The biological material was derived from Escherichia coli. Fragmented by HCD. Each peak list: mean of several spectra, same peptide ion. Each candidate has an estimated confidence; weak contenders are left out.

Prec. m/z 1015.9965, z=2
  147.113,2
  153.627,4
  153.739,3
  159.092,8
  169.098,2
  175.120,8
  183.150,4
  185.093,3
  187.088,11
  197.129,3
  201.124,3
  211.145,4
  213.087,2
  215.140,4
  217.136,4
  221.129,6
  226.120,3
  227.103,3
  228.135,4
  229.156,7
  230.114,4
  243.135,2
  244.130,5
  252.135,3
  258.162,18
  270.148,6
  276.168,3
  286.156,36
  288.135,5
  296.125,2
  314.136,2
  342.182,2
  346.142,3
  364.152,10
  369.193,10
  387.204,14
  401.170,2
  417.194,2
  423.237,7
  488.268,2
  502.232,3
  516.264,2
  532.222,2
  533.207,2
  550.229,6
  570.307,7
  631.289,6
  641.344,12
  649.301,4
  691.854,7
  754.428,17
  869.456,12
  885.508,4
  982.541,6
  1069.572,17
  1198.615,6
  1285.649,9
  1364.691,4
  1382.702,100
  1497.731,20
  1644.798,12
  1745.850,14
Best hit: VWTFDPSESIDIAFFTR
Chance of being right: 99%
Modified residues: none
Fragment ions: 159.092 W immonium; 175.120 y1; 185.093 int. PS; 201.124 int. SI; 213.087 int. DP; 258.162 a2; 276.168 y2; 286.156 b2; 288.135 int. WT; 296.125 int. PSE-H2O; 314.136 int. PSE; 346.142 int. TFD-H2O; 364.152 int. TFD; 369.193 b3-H2O; 387.204 b3; 401.170 int. PSES; 417.194 int. SESI; 423.237 y3; 516.264 b4-H2O; 550.229 int. WTFD; 570.307 y4; 631.289 b5-H2O; 641.344 y5; 649.301 b5; 691.854 y12++; 754.428 y6; 869.456 y7; 982.541 y8; 1069.572 y9; 1198.615 y10; 1285.649 y11; 1364.691 y12-H2O; 1382.702 y12; 1497.731 y13; 1644.798 y14; 1745.850 y15